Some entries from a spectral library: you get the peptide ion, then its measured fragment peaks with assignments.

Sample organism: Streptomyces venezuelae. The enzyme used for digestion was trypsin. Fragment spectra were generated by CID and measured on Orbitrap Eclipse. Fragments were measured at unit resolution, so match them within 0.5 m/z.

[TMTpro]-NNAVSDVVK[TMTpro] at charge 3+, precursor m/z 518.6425
275.7 | 1
302.5 | 1
325.3 | 1
352.2 | 6 b4++
395.7 | 2
418.4 | 4
419.4 | 11 b1
426.3 | 3 y5++
444.3 | 3 b6-H2O++
450.4 | 2
451.3 | 35 y1
452.4 | 2 y1 isotope
453.3 | 8 b6++
488.8 | 6
490.4 | 4
502.9 | 100 b7++
543.2 | 1
549.6 | 4
550.5 | 47 y2
551.6 | 6 y2 isotope
552.4 | 61 b8++
604.4 | 1 b3
703.5 | 3 b4
790.5 | 1 b5
851.6 | 1 y5
905.5 | 4 b6
Probability correct: 99%

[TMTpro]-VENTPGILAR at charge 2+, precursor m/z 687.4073
305.3 | 8
376.4 | 6 a1
404.3 | 26 b1
442.9 | 4
451.9 | 3
472.9 | 4
508.2 | 4
533.4 | 18 b2
564.8 | 5
609.4 | 4 y6-NH3
626.4 | 18 y6
647.4 | 10 b3
665.5 | 39
666.6 | 4
678.7 | 43 parent-H2O++
704.3 | 5
727.7 | 5
730.5 | 5 b4-H2O
748.5 | 25 b4
819.2 | 5
841.5 | 21 y8
902.6 | 5 b6
970.6 | 49 y9
971.4 | 4
1015.7 | 16 b7
1069.7 | 4
1128.7 | 12 b8
1141.7 | 13
1142.6 | 5
1195.8 | 4
1196.8 | 6
1199.8 | 16 b9
1212.8 | 98
1213.8 | 100
1214.8 | 27
1217.8 | 20
1218.8 | 32
1219.9 | 7
1241.7 | 7
1242.8 | 6
Probability correct: 99%

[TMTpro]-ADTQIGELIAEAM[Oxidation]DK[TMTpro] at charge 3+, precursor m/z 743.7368
424.3 | 7
445.7 | 6
451.4 | 28 y1
510.3 | 25 b7++
566.7 | 100 b8++
567.5 | 9
606.5 | 7
614.6 | 10 b9-H2O++
623.4 | 87 b9++
624.1 | 13
655.8 | 7
659.0 | 73 b10++
661.6 | 7 y9-H2O++
664.8 | 6
670.7 | 11 y9++
679.6 | 11
708.2 | 10
712.4 | 8
713.5 | 44 y3
716.6 | 6
720.5 | 8 b4
721.6 | 9
722.6 | 20
723.5 | 19
725.7 | 33
726.4 | 8
734.7 | 54
735.4 | 6
758.8 | 21 b12++
784.6 | 34 y4
832.6 | 14 b13++
833.5 | 9
889.9 | 7 b14++
913.6 | 26 y5
984.6 | 28 y6
1019.6 | 9 b7
1062.6 | 8
1132.7 | 11 b8
1245.8 | 16 b9
1316.8 | 11 b10
Probability correct: 99%

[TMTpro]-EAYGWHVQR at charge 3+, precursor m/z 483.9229
159.2 | 19 imm W
175.2 | 8 y1
244.2 | 4
270.2 | 63 y4++
303.3 | 29 y2
354.8 | 11
363.3 | 26 y5++ or b4++
391.8 | 33 y6++
402.4 | 89 y3
403.3 | 5 y3 isotope
434.4 | 21 b1
435.1 | 10
439.0 | 12
442.3 | 9
456.2 | 5 b5++
469.0 | 4
473.3 | 13 y7++
474.8 | 5
478.1 | 20 parent-H2O+++
502.2 | 4
505.4 | 47 b2
508.9 | 19 y8++
510.8 | 24
524.9 | 70 b6++
539.4 | 100 y4
540.4 | 9 y4 isotope
574.4 | 25 b7++
638.6 | 29 b8++
645.2 | 8
647.7 | 73
648.5 | 17
668.4 | 30 b3
724.6 | 6
725.5 | 91 y5 or b4
726.4 | 9
782.5 | 29 y6
783.5 | 4 y6 isotope
883.5 | 7 a5
911.6 | 43 b5
912.5 | 6 b5 isotope
Probability correct: 99%